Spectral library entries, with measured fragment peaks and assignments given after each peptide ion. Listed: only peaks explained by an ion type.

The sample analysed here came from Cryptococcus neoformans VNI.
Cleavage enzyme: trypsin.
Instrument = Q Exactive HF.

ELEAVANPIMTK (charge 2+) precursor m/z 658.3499
70.066 [50] <immonium P>
72.081 [154] <immonium V>
84.045 [57] <immonium E-H2O>
86.097 [132] <immonium L/I>
102.055 [377] <a1>
129.102 [26] <y1-H2O>
143.118 [62] <internal AV-CO>
147.112 [128] <y1>
171.113 [85] <internal AV>
173.092 [47] <internal EA-CO>
186.088 [28] <internal AN>
201.087 [432] <internal EA>
215.139 [999] <a2>
225.123 [579] <b2-H2O>
242.150 [35] <internal AVA>
243.134 [620] <b2>
248.160 [210] <y2>
282.145 [82] <internal EAV-H2O>
285.155 [40] <internal VAN>
300.155 [83] <internal EAV>
314.170 [78] <internal LEA>
325.188 [22] <internal NPI>
354.165 [747] <b3-H2O>
356.193 [21] <internal AVAN>
371.193 [21] <internal EAVA>
372.176 [328] <b3>
379.199 [303] <y3>
396.224 [43] <internal ANPI>
413.239 [37] <internal LEAV>
415.218 [23] <a4>
425.202 [850] <b4-H2O>
443.212 [276] <b4>
514.287 [70] <a5>
524.270 [216] <b5-H2O>
542.282 [116] <b5>
589.337 [495] <y5>
595.308 [52] <b6-H2O>
613.319 [39] <b6>
703.380 [266] <y6>
774.416 [749] <y7>
873.486 [137] <y8>
944.520 [72] <y9>
Match confidence: very high, 99%

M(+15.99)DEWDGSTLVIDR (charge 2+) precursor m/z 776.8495
72.081 [326] <immonium V>
74.061 [63] <immonium T>
84.045 [51] <immonium E-H2O>
86.097 [464] <immonium L/I>
102.055 [57] <immonium E>
159.092 [88] <immonium W>
175.119 [263] <y1>
185.165 [67] <internal LV-CO>
187.144 [50] <internal TL-CO>
199.071 [64] <b2-CH4SO>
213.160 [41] <internal LV>
215.139 [52] <internal TL>
245.059 [46] <b2-H2O>
263.070 [821] <b2>
290.146 [310] <y2>
328.114 [139] <b3-CH4SO>
374.101 [55] <b3-H2O>
392.112 [999] <b3>
403.230 [610] <y3>
431.158 [33] <internal DEW>
502.298 [272] <y4>
550.197 [77] <a4>
560.179 [34] <b4-H2O>
578.193 [162] <b4>
615.382 [81] <y5>
629.219 [38] <b5-CH4SO>
693.220 [90] <b5>
716.433 [114] <y6>
803.465 [39] <y7>
860.485 [128] <y8>
975.511 [41] <y9>
Match confidence: very high, 99%

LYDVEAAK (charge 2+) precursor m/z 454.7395
72.082 [65] <immonium V>
84.082 [22] <immonium K-NH3>
86.097 [999] <immonium L/I>
129.103 [49] <y1-H2O>
130.087 [22] <y1-NH3>
136.076 [436] <immonium Y>
147.113 [57] <y1>
201.123 [17] <y2-NH3>
215.103 [12] <internal DV>
218.150 [43] <y2>
229.119 [40] <internal VE>
249.160 [729] <a2>
277.155 [146] <b2>
279.098 [13] <internal YD>
289.188 [69] <y3>
344.146 [23] <internal DVE>
392.182 [41] <b3>
415.183 [44] <internal DVEA>
418.231 [52] <y4>
517.299 [89] <y5>
632.326 [536] <y6>
795.389 [122] <y7>
Match confidence: very high, 99%

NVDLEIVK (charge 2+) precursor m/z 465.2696
72.081 [434] <immonium V>
84.045 [19] <immonium E-H2O>
84.081 [30] <immonium K-NH3>
86.097 [798] <immonium L/I>
87.056 [96] <a1>
88.040 [292] <immonium D>
102.055 [17] <immonium E>
129.102 [74] <y1-H2O>
130.086 [43] <y1-NH3>
147.113 [145] <y1>
186.124 [999] <a2>
187.108 [31] <internal VD-CO>
201.123 [62] <internal DL-CO>
214.119 [222] <b2>
215.102 [22] <internal VD>
215.139 [23] <internal LE-CO>
229.118 [33] <internal DL>
243.134 [17] <internal LE>
246.181 [87] <y2>
329.145 [23] <b3>
358.160 [81] <internal DLE>
359.265 [51] <y3>
471.244 [60] <internal DLEI>
488.308 [44] <y4>
601.392 [76] <y5>
716.418 [337] <y6>
Match confidence: very high, 99%